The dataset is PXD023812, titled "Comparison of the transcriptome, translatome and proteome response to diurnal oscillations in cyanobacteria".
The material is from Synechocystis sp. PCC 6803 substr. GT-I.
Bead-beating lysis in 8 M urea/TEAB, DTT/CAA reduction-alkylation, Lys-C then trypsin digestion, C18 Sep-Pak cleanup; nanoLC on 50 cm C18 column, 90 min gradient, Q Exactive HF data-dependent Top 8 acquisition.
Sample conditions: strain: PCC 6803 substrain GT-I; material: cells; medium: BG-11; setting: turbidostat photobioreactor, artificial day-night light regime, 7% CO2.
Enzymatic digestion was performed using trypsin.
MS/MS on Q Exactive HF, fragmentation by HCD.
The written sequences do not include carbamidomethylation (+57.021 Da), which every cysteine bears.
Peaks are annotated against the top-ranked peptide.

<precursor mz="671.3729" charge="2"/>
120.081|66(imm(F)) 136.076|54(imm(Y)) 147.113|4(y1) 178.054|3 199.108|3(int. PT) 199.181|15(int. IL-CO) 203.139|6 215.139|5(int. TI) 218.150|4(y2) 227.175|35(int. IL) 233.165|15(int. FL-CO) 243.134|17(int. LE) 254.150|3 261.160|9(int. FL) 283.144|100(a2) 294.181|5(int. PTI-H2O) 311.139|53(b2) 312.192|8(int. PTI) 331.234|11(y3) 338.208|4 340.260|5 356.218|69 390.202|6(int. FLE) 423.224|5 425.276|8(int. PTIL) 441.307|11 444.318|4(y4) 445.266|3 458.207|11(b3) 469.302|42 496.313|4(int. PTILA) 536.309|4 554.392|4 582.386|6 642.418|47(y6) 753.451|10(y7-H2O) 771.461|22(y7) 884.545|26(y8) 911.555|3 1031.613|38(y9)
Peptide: FYFLEPTILAK
Assignment confidence: good, 90%
Modified residues: none
Formula: C68H100N12O16
Mass error: -5.0 ppm
Matched intensity: 77%
Backbone bonds with an ion: 8 of 10
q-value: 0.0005
Protein: Photosystem II reaction center Psb28 protein (psb28, Q55356)
Position in protein: 33-43
Neutral mass: 1340.731 Da